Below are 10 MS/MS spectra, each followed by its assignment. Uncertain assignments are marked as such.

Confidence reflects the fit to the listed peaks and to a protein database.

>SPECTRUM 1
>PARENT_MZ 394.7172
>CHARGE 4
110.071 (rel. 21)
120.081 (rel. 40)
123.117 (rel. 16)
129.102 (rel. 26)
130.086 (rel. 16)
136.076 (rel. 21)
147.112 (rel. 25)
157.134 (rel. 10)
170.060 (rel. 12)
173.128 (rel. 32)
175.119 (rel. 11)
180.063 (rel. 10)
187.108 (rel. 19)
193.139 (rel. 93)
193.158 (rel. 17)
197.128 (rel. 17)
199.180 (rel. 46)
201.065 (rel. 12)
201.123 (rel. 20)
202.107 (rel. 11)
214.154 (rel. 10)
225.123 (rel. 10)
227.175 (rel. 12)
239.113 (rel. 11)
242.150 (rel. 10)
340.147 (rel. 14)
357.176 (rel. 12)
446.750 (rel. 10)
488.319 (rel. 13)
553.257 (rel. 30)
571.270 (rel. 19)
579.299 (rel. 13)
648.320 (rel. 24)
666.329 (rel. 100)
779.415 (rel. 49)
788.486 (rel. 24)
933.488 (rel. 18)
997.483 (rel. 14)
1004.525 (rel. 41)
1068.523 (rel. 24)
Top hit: QLDVDILISGHTHK
Confidence in the match: very high, 99%
Also possible: -
Modified residues: none
From protein: Vacuolar protein sorting-associated protein 29 (vps29, Q7ZV68)
Fragment assignments: 110.071: immonium H, 129.102: y1-H2O, 130.086: y1-NH3, 147.112: y1, 214.154: a2, 225.123: b2-NH3, 242.150: b2, 340.147: b3-NH3, 357.176: b3, 446.750: y8++, 553.257: b5-H2O, 571.270: b5, 579.299: y5, 648.320: y6-H2O, 666.329: y6, 779.415: y7

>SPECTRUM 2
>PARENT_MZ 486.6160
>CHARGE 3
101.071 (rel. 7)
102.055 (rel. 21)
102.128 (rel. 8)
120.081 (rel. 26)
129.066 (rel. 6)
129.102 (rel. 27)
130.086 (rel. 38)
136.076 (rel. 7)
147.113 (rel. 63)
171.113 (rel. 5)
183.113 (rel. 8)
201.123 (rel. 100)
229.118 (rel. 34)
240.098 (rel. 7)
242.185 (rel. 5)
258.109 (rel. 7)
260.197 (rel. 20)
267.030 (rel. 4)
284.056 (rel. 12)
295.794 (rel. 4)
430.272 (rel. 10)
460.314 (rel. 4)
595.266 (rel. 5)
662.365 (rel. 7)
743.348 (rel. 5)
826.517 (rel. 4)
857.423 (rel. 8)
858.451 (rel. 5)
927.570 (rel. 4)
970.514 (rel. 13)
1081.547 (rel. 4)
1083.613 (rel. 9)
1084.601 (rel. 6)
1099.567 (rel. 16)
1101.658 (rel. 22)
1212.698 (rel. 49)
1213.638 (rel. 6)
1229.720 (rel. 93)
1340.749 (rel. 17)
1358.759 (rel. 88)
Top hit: VEQELGRVSSLIK
Confidence in the match: very high, 99%
Also possible: -
Modified residues: none
From protein: ATP synthase peripheral stalk subunit OSCP, mitochondrial (atp5po, Q6DRD1)
Fragment assignments: 101.071: immonium Q, 102.055: immonium E, 129.102: y1-H2O, 130.086: y1-NH3, 147.113: y1, 171.113: LG internal, 201.123: a2, 229.118: b2, 240.098: EQ-H2O internal, 242.185: y2-H2O, 258.109: EQ internal, 260.197: y2, 430.272: y8++, 460.314: y4, 1101.658: y10, 1212.698: y11-NH3, 1229.720: y11, 1340.749: y12-H2O, 1358.759: y12

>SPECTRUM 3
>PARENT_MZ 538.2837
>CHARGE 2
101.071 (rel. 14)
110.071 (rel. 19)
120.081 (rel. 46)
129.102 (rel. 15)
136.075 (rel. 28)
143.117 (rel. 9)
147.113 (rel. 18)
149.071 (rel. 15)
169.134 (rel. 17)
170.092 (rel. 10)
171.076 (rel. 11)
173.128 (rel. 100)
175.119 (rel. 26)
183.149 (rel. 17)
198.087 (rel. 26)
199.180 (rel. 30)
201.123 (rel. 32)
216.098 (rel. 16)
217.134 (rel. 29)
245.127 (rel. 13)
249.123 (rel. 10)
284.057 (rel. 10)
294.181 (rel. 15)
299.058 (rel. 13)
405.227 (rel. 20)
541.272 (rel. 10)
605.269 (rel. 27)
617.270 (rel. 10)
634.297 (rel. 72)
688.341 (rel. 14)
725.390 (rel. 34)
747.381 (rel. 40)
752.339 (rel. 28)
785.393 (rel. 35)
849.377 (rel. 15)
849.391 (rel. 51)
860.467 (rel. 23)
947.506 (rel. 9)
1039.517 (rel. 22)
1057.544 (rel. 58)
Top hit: QSLINDMVR
Confidence in the match: very high, 99%
Also possible: -
Modified residues: none
Fragment assignments: 101.071: a1, 175.119: y1, 198.087: b2-H2O, 216.098: b2, 405.227: y3, 617.270: y5-NH3, 634.297: y5, 747.381: y6, 860.467: y7, 947.506: y8

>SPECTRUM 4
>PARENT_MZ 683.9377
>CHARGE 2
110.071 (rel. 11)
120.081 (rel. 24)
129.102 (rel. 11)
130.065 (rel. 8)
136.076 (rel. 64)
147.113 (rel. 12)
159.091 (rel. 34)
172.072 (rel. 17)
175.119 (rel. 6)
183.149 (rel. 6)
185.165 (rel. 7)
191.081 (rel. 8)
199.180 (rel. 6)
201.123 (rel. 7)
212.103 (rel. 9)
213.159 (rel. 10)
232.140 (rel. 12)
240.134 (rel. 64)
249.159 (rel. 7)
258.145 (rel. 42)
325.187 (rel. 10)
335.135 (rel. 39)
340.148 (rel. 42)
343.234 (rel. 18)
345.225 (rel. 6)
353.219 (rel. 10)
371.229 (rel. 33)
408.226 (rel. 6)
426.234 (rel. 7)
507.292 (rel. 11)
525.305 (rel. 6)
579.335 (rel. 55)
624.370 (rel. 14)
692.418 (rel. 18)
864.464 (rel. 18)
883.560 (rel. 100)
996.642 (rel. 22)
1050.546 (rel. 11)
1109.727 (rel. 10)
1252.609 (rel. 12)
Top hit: GTVIIPNLTVVLK
Confidence in the match: high, 90%
Also possible: -
Modified residues: none
From protein: Cytochrome P450 2X7 (cyp2x7, F1QSM3)
Fragment assignments: 129.102: y1-H2O, 147.113: y1, 240.134: b3-H2O, 258.145: b3, 325.187: IPN internal, 343.234: a4, 353.219: b4-H2O, 371.229: b4, 426.234: PNLT internal, 525.305: PNLTV internal, 624.370: PNLTVV internal, 883.560: y8, 996.642: y9, 1109.727: y10

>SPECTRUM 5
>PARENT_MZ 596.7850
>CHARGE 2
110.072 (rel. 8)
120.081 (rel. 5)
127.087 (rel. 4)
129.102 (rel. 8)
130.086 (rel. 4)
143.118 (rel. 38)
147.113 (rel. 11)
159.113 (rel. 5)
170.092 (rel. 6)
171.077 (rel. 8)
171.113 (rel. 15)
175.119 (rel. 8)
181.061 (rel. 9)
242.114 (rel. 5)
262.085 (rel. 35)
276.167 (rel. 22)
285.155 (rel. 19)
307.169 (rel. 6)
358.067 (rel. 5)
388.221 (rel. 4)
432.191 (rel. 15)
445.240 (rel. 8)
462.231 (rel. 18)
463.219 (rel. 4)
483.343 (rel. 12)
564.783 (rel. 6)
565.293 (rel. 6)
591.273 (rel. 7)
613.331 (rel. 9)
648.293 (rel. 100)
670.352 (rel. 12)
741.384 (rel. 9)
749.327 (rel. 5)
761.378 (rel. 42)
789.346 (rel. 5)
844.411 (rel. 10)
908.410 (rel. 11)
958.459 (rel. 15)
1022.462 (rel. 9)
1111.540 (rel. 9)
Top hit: AVNM(+15.99)IGEGETR
Confidence in the match: very high, 99%
Also possible: -
Modified residues: oxidation on M4
From protein: Titin isoform X1 (ttn.2, A0AC58GHF7)
Fragment assignments: 143.118: a2, 171.113: b2, 175.119: y1, 262.085: NM(+15.99) internal, 276.167: y2, 285.155: b3, 432.191: b4, 462.231: y4, 564.783: precursor-CH4SO++, 591.273: y5, 648.293: y6, 761.378: y7, 844.411: y8-CH4SO, 908.410: y8, 958.459: y9-CH4SO, 1022.462: y9

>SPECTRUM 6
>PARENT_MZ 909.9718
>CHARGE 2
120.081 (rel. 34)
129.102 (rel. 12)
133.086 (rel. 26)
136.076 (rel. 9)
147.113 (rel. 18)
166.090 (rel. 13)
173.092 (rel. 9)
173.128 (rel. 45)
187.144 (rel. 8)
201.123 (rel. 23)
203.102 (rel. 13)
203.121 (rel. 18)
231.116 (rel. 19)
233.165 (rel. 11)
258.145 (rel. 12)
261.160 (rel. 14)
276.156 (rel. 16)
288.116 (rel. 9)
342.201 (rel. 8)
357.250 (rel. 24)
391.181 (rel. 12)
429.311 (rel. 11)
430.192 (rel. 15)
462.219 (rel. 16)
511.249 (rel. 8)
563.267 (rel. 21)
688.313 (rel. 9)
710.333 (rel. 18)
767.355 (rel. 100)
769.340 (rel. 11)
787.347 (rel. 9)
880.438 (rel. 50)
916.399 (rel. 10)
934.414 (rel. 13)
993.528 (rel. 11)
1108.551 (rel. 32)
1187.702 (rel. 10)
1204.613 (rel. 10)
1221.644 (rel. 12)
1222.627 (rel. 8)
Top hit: MVVDAVM(+15.99)MLDDLLPLK
Confidence in the match: low, 55%
Also possible: MVVDAVMM(+15.99)LDDLLPLK (very low, 35%)
From protein: T-complex protein 1 subunit eta (cct7, Q8JHG7)
Fragment assignments, taking the likeliest candidate: 129.102: y1-H2O, 147.113: y1, 203.121: a2, 231.116: b2, 357.250: y3, 1204.613: y10

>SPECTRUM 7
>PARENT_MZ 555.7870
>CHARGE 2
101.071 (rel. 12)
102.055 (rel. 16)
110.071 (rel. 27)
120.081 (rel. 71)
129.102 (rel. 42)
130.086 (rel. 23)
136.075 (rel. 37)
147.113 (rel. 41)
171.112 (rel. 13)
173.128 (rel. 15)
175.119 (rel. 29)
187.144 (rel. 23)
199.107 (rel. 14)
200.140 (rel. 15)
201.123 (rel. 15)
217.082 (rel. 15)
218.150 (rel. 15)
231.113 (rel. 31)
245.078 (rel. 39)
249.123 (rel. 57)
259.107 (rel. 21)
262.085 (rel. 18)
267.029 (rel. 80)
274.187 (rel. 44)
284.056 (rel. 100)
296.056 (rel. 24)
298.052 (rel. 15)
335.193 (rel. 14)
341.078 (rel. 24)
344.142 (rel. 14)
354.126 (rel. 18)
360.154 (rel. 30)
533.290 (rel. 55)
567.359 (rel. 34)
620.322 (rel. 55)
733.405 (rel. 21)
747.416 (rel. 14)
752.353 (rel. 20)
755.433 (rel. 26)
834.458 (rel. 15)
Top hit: EFTLSPTSTK
Confidence in the match: very high, 99%
Also possible: -
Modified residues: none
From protein: Collagen alpha-1(XII) chain (col12a1b, A0A8M6YUY1)
Fragment assignments: 102.055: a1, 120.081: immonium F, 129.102: y1-H2O, 130.086: y1-NH3, 147.113: y1, 249.123: a2, 259.107: b2-H2O, 335.193: y3, 360.154: b3-H2O, 533.290: y5, 620.322: y6, 733.405: y7, 834.458: y8

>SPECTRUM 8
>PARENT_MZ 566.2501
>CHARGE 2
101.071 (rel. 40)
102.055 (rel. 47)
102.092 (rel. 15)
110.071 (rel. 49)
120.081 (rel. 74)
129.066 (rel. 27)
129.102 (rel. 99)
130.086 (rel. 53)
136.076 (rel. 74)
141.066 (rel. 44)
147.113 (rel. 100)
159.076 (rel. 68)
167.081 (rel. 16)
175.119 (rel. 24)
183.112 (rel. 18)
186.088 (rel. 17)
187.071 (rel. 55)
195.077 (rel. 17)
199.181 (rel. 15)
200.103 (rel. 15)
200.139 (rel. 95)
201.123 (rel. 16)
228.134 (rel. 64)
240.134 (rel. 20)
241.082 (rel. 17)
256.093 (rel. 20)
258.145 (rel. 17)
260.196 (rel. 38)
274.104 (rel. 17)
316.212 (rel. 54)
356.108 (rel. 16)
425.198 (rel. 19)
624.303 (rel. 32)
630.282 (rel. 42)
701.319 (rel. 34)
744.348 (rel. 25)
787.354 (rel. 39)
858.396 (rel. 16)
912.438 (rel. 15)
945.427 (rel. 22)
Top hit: GESAYAQYDK
Confidence in the match: very high, 99%
Also possible: -
Modified residues: none
From protein: Tenascin isoform X1 (tncb, A0AC58JH92)
Fragment assignments: 101.071: immonium Q, 102.055: immonium E, 129.102: y1-H2O, 130.086: y1-NH3, 136.076: immonium Y, 147.113: y1, 159.076: a2, 187.071: b2, 256.093: b3-H2O, 274.104: b3, 425.198: y3, 624.303: y5, 787.354: y6, 858.396: y7, 945.427: y8

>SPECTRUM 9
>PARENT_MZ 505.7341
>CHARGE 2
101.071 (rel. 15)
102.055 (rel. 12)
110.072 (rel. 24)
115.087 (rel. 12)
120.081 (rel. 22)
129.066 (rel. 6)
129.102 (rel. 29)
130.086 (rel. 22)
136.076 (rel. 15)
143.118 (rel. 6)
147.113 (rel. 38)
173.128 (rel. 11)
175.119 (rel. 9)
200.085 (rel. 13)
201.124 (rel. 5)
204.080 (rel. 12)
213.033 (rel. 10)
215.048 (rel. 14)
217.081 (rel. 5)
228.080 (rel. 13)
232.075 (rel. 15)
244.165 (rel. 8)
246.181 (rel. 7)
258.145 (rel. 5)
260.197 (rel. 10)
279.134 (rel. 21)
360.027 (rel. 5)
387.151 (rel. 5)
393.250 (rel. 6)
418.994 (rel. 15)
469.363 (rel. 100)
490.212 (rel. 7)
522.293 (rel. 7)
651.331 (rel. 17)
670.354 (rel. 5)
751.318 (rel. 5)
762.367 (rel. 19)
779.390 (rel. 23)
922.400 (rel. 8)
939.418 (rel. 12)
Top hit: AC(+57.02)QEEFVK
Confidence in the match: very high, 99%
Also possible: -
Modified residues: carbamidomethylation on C2
From protein: Fructose-bisphosphate aldolase (aldoab, Q6P043)
Fragment assignments: 101.071: immonium Q, 102.055: immonium E, 120.081: immonium F, 129.102: y1-H2O, 130.086: y1-NH3, 147.113: y1, 204.080: a2, 232.075: b2, 246.181: y2, 387.151: QEE internal, 393.250: y3, 522.293: y4, 651.331: y5, 762.367: y6-NH3, 779.390: y6, 922.400: y7-NH3, 939.418: y7

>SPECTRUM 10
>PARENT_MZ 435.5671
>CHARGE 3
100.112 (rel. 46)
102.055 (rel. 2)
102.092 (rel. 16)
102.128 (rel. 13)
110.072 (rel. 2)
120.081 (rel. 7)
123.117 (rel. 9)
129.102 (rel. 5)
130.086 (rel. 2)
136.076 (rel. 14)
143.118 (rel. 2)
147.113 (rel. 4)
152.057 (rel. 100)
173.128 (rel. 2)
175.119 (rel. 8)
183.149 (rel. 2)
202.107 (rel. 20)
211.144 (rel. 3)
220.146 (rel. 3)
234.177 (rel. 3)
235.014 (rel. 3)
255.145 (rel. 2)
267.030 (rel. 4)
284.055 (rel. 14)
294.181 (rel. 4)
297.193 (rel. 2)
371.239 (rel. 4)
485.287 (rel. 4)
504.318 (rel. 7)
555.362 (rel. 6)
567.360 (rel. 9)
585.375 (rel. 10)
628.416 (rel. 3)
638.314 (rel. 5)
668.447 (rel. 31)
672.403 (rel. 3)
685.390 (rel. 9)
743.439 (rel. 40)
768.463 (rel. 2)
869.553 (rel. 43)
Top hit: KPAPEDYPLFK
Confidence in the match: high, 90%
Also possible: -
Modified residues: none
From protein: Collagen alpha-2(XI) chain isoform X1 (col11a2, A0AB32T5W0)
Fragment assignments: 102.055: immonium E, 120.081: immonium F, 129.102: y1-H2O, 130.086: y1-NH3, 136.076: immonium Y, 147.113: y1, 294.181: y2, 297.193: b3, 504.318: y4, 638.314: b6

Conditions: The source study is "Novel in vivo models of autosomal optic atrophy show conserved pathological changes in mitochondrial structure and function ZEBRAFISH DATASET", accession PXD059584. The biological material was derived from Danio rerio. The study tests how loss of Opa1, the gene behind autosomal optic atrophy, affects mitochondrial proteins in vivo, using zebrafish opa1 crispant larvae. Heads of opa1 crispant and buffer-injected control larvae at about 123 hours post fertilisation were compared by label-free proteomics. Protease: trypsin. Data were collected on Q Exactive. The peak lists were processed by MaxQuant, which moves fragments of known charge to their 1+ m/z.